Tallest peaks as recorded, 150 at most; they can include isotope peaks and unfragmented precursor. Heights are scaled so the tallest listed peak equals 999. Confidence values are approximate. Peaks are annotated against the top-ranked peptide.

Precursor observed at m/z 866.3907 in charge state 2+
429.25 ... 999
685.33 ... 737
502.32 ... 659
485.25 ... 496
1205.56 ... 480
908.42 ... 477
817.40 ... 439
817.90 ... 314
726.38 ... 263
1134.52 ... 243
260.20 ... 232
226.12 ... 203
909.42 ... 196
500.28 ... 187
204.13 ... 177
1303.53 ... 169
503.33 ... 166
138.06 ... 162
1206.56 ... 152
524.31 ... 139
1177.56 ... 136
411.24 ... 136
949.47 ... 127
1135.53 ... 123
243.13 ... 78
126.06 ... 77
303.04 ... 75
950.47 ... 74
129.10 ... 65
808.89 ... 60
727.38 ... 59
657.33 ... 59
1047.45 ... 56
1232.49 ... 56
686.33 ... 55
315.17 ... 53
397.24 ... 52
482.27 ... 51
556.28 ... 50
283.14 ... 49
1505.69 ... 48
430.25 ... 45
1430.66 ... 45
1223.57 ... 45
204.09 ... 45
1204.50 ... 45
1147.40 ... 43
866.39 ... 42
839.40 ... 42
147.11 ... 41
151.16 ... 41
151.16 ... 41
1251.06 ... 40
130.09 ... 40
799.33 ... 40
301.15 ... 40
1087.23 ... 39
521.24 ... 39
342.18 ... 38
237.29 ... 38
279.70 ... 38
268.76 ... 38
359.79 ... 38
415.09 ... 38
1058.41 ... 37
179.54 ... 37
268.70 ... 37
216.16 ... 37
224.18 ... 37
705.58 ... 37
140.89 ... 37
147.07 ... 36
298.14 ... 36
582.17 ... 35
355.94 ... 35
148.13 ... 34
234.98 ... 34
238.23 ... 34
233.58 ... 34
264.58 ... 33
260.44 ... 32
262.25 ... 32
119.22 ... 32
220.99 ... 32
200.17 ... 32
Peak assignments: y4 at 429.25, b6 at 685.33, b4 at 485.25, b12-H3PO4 at 1205.56, b9-H3PO4 at 908.42, parent-H3PO4++ at 817.40, parent-H3PO4++ isotope at 817.90, y7 at 726.38, b11-H3PO4 at 1134.52, int(PQ) at 226.12, b9-H3PO4 isotope at 909.42, y5 at 500.28, y2 at 204.13, b12 at 1303.53, b12-H3PO4 isotope at 1206.56, y4-H2O at 411.24, y10-H3PO4 at 949.47, b11-H3PO4 isotope at 1135.53, y10-H3PO4 isotope at 950.47, y1-H2O at 129.10, y7 isotope at 727.38, a6 at 657.33, y10 at 1047.45, b11 at 1232.49, b6 isotope at 686.33, y3-NH3 at 315.17, b5 at 556.28, int(PQG) at 283.14, y4 isotope at 430.25, b14-H3PO4 at 1430.66, a11 at 1204.50, parent++ at 866.39, b8 at 839.40, y1 at 147.11, y1-NH3 at 130.09, int(AEP) at 298.14
Possible sequences:
1) RVNDAEPGS(ph)PEAPQGK | very high
Calculated mass: 1730.7625 Da | Mass error: +2.5 ppm | Explained intensity: 68% | Bond coverage: 9 of 15

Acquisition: The biological source of the sample is Homo sapiens. The study examines how two DNA damaging agents, etoposide and hydroxyurea, change the phosphorylation of the NF-kB subunit RelA and its binding partners over time in U2OS cells. HA-tagged RelA was immunoprecipitated from cells treated for 30, 60 or 120 min or from DMSO controls, in three biological replicates, and phosphopeptides were quantified label-free. Sample details: strain: U2OS expressing HA-RelA; material: HA-RelA immunoprecipitate from cell lysate; genotype: stable HA-RelA expression; extract: TiO2 phosphopeptide enrichment; medium: DMEM with 10% fetal bovine serum. Proteolysis: trypsin. Which instrument and fragmentation? Q Exactive HF and CID.